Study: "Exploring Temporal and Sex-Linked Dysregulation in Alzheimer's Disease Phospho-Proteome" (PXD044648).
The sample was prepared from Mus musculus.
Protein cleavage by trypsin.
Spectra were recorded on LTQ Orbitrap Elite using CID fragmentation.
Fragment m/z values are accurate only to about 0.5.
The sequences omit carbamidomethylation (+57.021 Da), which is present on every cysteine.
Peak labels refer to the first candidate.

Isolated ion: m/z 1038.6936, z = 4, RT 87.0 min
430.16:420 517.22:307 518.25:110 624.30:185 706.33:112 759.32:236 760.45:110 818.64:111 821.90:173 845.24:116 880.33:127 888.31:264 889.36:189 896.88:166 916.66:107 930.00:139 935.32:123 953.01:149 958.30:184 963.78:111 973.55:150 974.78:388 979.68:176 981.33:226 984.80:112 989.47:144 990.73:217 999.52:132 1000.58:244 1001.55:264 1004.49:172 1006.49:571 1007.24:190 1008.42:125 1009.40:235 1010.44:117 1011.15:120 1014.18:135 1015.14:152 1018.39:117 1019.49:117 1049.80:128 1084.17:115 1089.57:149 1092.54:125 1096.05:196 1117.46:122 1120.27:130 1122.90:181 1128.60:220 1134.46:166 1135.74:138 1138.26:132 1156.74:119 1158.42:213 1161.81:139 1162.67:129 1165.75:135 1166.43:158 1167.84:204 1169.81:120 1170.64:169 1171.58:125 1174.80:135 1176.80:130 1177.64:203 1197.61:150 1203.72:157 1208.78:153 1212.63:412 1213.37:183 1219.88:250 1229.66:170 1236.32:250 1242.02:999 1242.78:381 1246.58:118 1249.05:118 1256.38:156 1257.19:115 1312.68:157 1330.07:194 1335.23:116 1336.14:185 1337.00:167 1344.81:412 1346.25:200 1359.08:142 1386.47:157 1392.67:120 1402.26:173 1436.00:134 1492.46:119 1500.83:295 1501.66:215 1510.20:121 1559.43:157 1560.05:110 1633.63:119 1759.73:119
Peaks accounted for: [(430.16, "y4"), (517.22, "y5 +S"), (759.32, "y7 +NQ"), (888.31, "y8 +E"), (1134.46, "y10 +VF"), (1006.49, "y25+++"), (624.30, "b5"), (880.33, "b7 +QQ"), (1001.55, "b16++"), (1158.42, "b18++ +S[+79.9663]F"), (1344.81, "b21++ +EDE"), (1559.43, "b25++"), (1018.39, "y9-NH3"), (1117.46, "y10-NH3"), (1759.73, "b14-H2O"), (1246.58, "b10-H2O or y11-NH3"), (1392.67, "b11 or b22-H2O++"), (1014.18, "precursor-H3PO4++++"), (518.25, "y5 isotope"), (760.45, "y7 isotope"), (889.36, "y8 isotope")]
ID: [-17.0265]-QQQQQQQQQQQEQQHSS[+79.9663]FEDELSEVFENQSPDAK
Match confidence: 35%
Close rivals: [-17.0265]-QQQQQQQQQQQEQQHSSFEDELS[+79.9663]EVFENQSPDAK, probability 35%; [-17.0265]-QQQQQQQQQQQEQQHS[+79.9663]SFEDELSEVFENQSPDAK, probability 25%
Source protein: Chromogranin-A (Chga, P26339)